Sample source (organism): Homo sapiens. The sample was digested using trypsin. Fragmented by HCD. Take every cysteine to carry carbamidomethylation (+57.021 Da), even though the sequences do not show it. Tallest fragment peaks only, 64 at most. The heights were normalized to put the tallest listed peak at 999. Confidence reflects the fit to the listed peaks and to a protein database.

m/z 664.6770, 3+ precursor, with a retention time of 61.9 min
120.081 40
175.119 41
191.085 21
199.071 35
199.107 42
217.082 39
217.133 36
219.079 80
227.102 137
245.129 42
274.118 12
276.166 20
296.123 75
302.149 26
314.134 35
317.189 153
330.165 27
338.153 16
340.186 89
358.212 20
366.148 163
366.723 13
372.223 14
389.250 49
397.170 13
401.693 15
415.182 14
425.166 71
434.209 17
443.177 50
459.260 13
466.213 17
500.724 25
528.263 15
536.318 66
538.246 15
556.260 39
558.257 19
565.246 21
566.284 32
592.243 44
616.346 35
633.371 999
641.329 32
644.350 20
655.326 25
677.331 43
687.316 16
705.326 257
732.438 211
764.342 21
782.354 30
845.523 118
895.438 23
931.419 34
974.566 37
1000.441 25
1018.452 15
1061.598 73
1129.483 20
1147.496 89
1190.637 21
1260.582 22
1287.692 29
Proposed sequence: M[+15.9949]AFPELPESELVPFLTR, secure, 99%
Chemical formula: C92H142N20O27S; Precursor error: +0.9 ppm; Intensity explained: 92%; Cleavages seen: 14 of 16; Protein: Arf-GAP with dual PH domain-containing protein 2 (ADAP2, Q9NPF8); Residues: 238-254; Protein's organism: Homo sapiens
Labelled peaks:
120.081 40 imm F
175.119 41 y1
191.085 21 a2
199.071 35 int(ES-18)
199.107 42 int(PE-28)
217.082 39 int(ES)
217.133 36 int(FP-28)
219.079 80 b2
227.102 137 int(PE)
245.129 42 int(FP)
274.118 12 unassigned
276.166 20 y2
296.123 75 int(PES-18)
302.149 26 b3-64
314.134 35 int(PES)
317.189 153 y5^2+
330.165 27 int(SEL)
338.153 16 a3
340.186 89 int(PEL)
358.212 20 y6-17^2+
366.148 163 b3
366.723 13 y6^2+
372.223 14 y3-17
389.250 49 y3
397.170 13 unassigned
401.693 15 unassigned
415.182 14 unassigned
425.166 71 unassigned
434.209 17 unassigned
443.177 50 int(PESE)
459.260 13 int(PFLT)
466.213 17 unassigned
500.724 25 unassigned
528.263 15 unassigned
536.318 66 y4
538.246 15 unassigned
556.260 39 int(PESEL)
558.257 19 unassigned
565.246 21 unassigned
566.284 32 int(PELPE)
592.243 44 b5
616.346 35 y5-17
633.371 999 y5
641.329 32 b6-64
644.350 20 y11^2+
655.326 25 int(PESELV)
677.331 43 a6
687.316 16 b6-18
705.326 257 b6
732.438 211 y6
764.342 21 unassigned
782.354 30 unassigned
845.523 118 y7
895.438 23 unassigned
931.419 34 b8
974.566 37 y8
1000.441 25 b9-18
1018.452 15 b9
1061.598 73 y9
1129.483 20 b10-18
1147.496 89 b10
1190.637 21 y10
1260.582 22 b11
1287.692 29 y11